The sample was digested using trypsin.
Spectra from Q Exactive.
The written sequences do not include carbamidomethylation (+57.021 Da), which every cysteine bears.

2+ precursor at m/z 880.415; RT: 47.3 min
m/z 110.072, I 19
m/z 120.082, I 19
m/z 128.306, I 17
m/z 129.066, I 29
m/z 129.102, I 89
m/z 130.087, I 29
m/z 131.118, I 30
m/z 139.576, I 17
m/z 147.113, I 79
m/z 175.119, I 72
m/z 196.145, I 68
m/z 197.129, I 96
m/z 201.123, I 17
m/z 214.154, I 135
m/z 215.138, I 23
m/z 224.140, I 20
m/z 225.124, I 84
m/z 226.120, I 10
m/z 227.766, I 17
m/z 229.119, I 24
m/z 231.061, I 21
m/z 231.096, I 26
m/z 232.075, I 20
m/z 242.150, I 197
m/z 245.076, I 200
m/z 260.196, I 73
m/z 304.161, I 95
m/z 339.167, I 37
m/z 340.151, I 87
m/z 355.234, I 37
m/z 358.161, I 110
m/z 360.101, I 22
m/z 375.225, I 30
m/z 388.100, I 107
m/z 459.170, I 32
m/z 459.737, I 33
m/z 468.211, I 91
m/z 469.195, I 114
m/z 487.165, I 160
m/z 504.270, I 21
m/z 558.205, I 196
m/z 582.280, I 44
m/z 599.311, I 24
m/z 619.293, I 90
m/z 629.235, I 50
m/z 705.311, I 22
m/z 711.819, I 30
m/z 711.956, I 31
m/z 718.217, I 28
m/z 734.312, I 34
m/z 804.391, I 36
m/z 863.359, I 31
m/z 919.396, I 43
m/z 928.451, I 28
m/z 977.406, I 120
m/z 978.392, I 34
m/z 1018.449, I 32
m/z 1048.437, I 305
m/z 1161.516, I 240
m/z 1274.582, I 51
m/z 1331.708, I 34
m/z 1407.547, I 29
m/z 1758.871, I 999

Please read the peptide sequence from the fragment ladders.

A precursor at m/z 880.415 with charge 2+ means a neutral mass of 1758.815 Da.

y-ion series, C-terminus onward, starting at 19.018 (water plus a proton):
y1 147.113: +128.095 = K
y2 260.196: +113.083 = L/I
y3 375.225: +115.029 = D
y4 504.270: +129.045 = E
y5 619.293: +115.023 = D
y6 734.312: +115.019 = D
y7 863.359: +129.047 = E
y8 977.406: +114.047 = N
y9 1048.437: +71.031 = A
y10 1161.516: +113.079 = L/I
Whole peptide (MH+) minus the last y ion: 598.31 = a gap, left open

Reading from the N-terminal end, the b series starts at a proton (1.007):
b2 242.150: +241.143 = a gap (could be L/I + Q, in either order)
b 599.311: +357.161 = a gap, left open

Partial sequence: <gap 241.143><gap 357.161>LANEDDEDLK. Mass does not tell L from I, so L stands for either.

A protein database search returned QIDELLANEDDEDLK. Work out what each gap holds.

241.143 Da is QI, whose residues add up to 241.143.
357.161 Da is DEL, whose residues add up to 357.154.
Its calculated mass is 1758.816 Da, and the precursor gives 1758.815.

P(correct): 0.99
Matched peaks:
1048.437: y9+
1161.516: y10+
242.150: b2+
214.154: a2+
977.406: y8+
469.195: b4-NH3+
358.161: internal-IDE
468.211: b4-H2O+
619.293: y5+
129.102: y1-H2O+
340.151: b3-NH3+
225.124: b2-NH3+
147.113: y1+
260.196: y2+
582.280: b5-NH3+
339.167: b3-H2O+
734.312: y6+
863.359: y7+
375.225: y3+
130.087: y1-NH3+
599.311: b5+
360.101: internal-EDD
504.270: y4+
224.140: b2-H2O+